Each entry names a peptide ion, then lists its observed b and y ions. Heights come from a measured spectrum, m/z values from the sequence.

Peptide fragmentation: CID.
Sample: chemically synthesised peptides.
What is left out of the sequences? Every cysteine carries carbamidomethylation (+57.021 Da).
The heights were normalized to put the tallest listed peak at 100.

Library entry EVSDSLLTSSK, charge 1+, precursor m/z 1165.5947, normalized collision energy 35
422.225 42 y4
431.177 3 b4
518.209 4 b5
535.309 43 y5
631.293 13 b6
648.393 15 y6
735.425 100 y7
744.377 15 b7
845.425 18 b8
850.452 17 y8
932.457 5 b9
937.484 46 y9
1019.489 6 b10
1036.552 22 y10

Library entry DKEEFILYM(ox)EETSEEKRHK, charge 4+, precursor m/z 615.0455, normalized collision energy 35
187.090 1 b3++
190.127 1 y4+++
220.640 1 y3++
233.142 1 y5+++
244.129 3 b2
276.156 1 y6+++
284.172 1 y2
284.688 1 y4++
305.167 1 y7+++
325.145 1 b5++
338.849 1 y8+++
349.209 1 y5++
373.172 2 b3
381.687 4 b6++
381.863 4 y9+++
438.229 5 b7++
440.273 2 y3
457.246 2 y7++
473.889 7 y11+++
502.214 4 b4
507.770 4 y8++
519.761 4 b8++
565.938 45 y13+++
568.368 3 y4
572.291 16 y9++
593.278 17 b9++
603.633 19 y14+++
636.813 15 y10++
649.283 16 b5
652.656 6 y15+++
657.800 3 b10++
673.303 2 b16+++
695.670 2 y16+++
697.410 3 y5
710.330 53 y11++
722.321 2 b11++
725.337 8 b17+++
738.684 4 y17+++
762.367 36 b6
771.023 7 b18+++
772.845 3 b12++
781.383 1 y18+++
791.862 100 y12++
816.361 5 b13++
826.453 2 y6
848.404 49 y13++
875.451 19 b7
880.882 1 b14++
904.946 1 y14++
913.485 1 y7
945.404 1 b15++
978.480 1 y15++
1009.451 1 b16++
1014.533 1 y8
1038.514 3 b8
1087.502 1 b17++
1107.523 1 y17++
1171.570 1 y18++
1185.550 1 b9
1314.592 1 b10
1443.635 1 b11

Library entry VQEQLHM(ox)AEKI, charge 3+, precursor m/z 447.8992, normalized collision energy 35
132.102 1 y1
195.123 1 y3++
228.134 26 b2
260.197 3 y2
304.160 1 y5++
357.177 3 b3
368.193 4 b6++
372.689 5 y6++
389.239 2 y3
429.231 4 y7++
441.711 19 b7++
460.277 2 y4
477.229 1 b8++
485.235 3 b4
493.260 8 y8++
541.750 2 b9++
557.782 100 y9++
598.320 2 b5
605.798 5 b10++
607.312 4 y5
621.811 43 y10++
735.378 1 b6
744.371 3 y6
857.455 1 y7
882.414 1 b7
953.451 1 b8
985.514 1 y8
1082.494 1 b9

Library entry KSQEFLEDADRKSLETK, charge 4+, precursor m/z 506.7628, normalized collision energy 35
147.113 1 y1
189.105 1 y3++
216.134 3 b2
235.810 1 y6+++
237.121 1 b4++
248.160 22 y2
287.843 51 y7+++
310.656 4 b5++
326.186 1 y8+++
344.193 5 b3
349.865 11 y9+++
353.211 6 y6++
367.198 5 b6++
377.203 15 y3
388.207 12 y10+++
431.221 34 y11+++
431.261 34 y7++
431.719 34 b7++
440.546 5 b11+++
468.916 43 y12+++
473.235 27 b4
483.244 8 b12+++
488.775 37 y8++
489.232 37 b8++
490.287 27 y4
512.255 1 b13+++
517.939 7 y13+++
524.293 30 y9++
524.751 30 b9++
549.949 4 b14+++
560.953 3 y14+++
577.319 23 y5
581.807 70 y10++
582.264 67 b10++
592.964 57 b15+++
603.639 21 y15+++
620.304 57 b5
626.646 6 b16+++
646.328 100 y11++
660.315 6 b11++
702.870 40 y12++
705.414 3 y6
724.362 7 b12++
733.388 24 b6
776.404 11 y13++
824.420 3 b14++
840.926 13 y14++
861.515 2 y7
862.430 5 b7
888.942 1 b15++
904.955 1 y15++
977.457 2 b8
1047.579 1 y9
1163.521 7 b10

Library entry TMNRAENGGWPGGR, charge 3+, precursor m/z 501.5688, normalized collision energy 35
145.085 1 y3++
175.119 3 y1
193.611 15 y4++
232.140 1 y2
233.095 3 b2
252.123 1 b4++
286.651 4 y5++
289.162 7 y3
315.161 1 y6++
343.672 2 y7++
347.138 1 b3
352.163 3 b6++
386.215 100 y4
400.694 6 y8++
437.695 6 b8++
465.215 3 y9++
466.206 15 b9++
559.246 49 b10++
572.294 10 y5
574.277 2 b5
578.784 2 y11++
607.772 2 b11++
629.315 8 y6
635.805 35 y12++
636.283 35 b12++
686.337 6 y7
701.326 3 y13++
703.319 6 b6
800.380 4 y8
817.362 2 b7
874.384 4 b8
931.405 7 b9
1117.484 6 b10